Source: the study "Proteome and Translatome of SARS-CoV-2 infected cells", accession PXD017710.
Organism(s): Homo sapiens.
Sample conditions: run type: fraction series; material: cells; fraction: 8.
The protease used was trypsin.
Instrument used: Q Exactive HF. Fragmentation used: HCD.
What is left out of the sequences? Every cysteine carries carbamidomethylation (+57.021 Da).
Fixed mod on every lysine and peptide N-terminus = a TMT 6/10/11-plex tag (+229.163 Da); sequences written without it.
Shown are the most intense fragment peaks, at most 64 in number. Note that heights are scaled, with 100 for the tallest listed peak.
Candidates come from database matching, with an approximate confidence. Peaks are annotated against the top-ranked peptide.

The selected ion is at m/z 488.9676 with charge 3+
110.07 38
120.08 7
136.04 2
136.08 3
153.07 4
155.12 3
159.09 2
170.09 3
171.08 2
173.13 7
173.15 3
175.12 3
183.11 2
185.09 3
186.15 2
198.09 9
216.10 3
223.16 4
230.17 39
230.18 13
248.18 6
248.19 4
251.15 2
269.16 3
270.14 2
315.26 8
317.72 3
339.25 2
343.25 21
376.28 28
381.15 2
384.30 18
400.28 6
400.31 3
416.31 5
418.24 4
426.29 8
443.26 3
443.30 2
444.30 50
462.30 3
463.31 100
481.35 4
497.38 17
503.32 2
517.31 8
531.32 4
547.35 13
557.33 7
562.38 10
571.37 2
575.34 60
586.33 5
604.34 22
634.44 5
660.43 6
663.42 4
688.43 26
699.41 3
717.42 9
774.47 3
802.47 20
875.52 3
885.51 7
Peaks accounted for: 376.28 is y_1 +K, 463.31 is y_2 +S, 562.38 is y_3 +V, 663.42 is y_4 +T, 343.25 is b_1 +L, 444.30 is b_2 +T, 575.34 is b_3 +M, 688.43 is b_4 +L, 802.47 is b_5 +N, 223.16 is y_2-H2O^2, 426.29 is b_2-H2O, 557.33 is b_3-H2O, 885.51 is b_6-H2O, 315.26 is a_1, 416.31 is a_2, 547.35 is a_3, 660.43 is a_4, 774.47 is a_5, 198.09 is int(NT-H2O), 216.10 is int(NT), 230.17 is tag ion
Best candidate: LTMLNTVSK (prob. 99%)
Elemental formula: C59[13C]8H119N13[15N]2O18S | Precursor error: +1.5 ppm | Matched intensity: 64% | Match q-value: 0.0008 | Protein's organism: Homo sapiens